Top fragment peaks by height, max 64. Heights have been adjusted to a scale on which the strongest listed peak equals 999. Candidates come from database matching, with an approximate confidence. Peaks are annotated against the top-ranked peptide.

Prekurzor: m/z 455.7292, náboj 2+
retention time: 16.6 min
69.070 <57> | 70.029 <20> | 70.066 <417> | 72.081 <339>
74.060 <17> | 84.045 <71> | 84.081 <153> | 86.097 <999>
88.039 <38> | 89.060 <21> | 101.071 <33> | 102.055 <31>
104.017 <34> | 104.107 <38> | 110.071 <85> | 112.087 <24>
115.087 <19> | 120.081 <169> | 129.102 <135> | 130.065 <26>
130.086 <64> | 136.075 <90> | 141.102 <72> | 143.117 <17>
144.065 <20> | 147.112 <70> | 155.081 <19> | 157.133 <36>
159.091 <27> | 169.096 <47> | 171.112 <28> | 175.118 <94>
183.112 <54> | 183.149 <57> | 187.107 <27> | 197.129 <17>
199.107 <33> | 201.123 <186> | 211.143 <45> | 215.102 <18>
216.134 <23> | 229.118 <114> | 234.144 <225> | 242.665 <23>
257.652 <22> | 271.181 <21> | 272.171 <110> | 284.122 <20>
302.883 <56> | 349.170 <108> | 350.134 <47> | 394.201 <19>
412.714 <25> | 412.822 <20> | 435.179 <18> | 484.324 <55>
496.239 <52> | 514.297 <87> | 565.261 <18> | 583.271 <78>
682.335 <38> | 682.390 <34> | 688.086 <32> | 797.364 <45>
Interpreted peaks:
- y1+ +K, 147.112
- y2+ +S, 234.144
- y3+ +N(deam), 349.170
- y4+ +F, 496.239
- y5+ +S, 583.271
- y6+ +V, 682.335
- y7+ +D, 797.364
- b2+ +ID, 229.118
- y1-H2O+, 129.102
- y1-NH3+, 130.086
- y2-H2O+, 216.134
- y5-H2O+, 565.261
- a2+, 201.123
- int VS-H2O, 169.096
- int VS, 187.107
- int DV, 215.102
- int SFN(deam), 350.134
- imm. V, 72.081
- imm. K-NH3, 84.081
- imm. L/I, 86.097
- imm. D, 88.039
- imm. F, 120.081
Hits: {"IDVSFN(deam)SK": "secure"}
PTMs: deamidation on N6
Calculated mass: 909.4444 Da
Precursor mass error: -0.6 ppm
Intensity explained: 59%
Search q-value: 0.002

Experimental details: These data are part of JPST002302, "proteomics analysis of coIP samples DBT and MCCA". Biological source: Mus musculus. Enzyme used for proteolysis: trypsin. Acquisition details: instrument Q Exactive, fragmentation HCD.